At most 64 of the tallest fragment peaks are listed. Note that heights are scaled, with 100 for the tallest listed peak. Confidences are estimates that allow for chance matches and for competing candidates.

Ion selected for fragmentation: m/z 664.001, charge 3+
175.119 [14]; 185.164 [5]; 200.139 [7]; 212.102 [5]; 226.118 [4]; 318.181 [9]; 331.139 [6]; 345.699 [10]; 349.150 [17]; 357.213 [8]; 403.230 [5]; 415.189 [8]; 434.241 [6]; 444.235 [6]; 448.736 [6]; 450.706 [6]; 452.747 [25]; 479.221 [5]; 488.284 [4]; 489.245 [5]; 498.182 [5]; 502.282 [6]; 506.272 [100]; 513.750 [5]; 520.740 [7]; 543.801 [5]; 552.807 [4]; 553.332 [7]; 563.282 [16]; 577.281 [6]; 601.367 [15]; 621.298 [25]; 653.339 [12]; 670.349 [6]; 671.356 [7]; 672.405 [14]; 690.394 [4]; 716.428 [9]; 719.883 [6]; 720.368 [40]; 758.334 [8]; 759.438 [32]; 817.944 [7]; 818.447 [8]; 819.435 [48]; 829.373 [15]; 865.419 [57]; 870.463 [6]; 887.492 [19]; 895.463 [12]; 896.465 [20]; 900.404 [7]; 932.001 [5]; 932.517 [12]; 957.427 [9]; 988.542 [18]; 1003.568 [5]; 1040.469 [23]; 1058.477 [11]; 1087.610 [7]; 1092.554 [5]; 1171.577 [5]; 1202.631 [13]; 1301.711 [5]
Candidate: VPYN[Deamidated]GPEAAGTIVVDPYAR
Match probability: 90%
Other contenders: -
Calculated mass: 1988.9844 Da | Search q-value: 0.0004 | Stretches of unproven order: V1-E7, P16-A18
Ion assignments: y1 +R 175.119 | y4 +PYA 506.272 | y5 +D 621.298 | y6 +V 720.368 | y7 +V 819.435 | y8 +I 932.517 | b7 758.334 | b8 +A 829.373 | b9 +A 900.404 | b10 +G 957.427 | b11 +T 1058.477 | y4-NH3 489.245 | b11-H2O 1040.469

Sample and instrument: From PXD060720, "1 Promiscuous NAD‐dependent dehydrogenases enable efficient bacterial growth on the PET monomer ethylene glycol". The sample comes from Paracoccus denitrificans SD1. Sample conditions: material: cells. The proteins had been digested by trypsin. Fragmentation was carried out by HCD, with Orbitrap Exploris 480 as the instrument.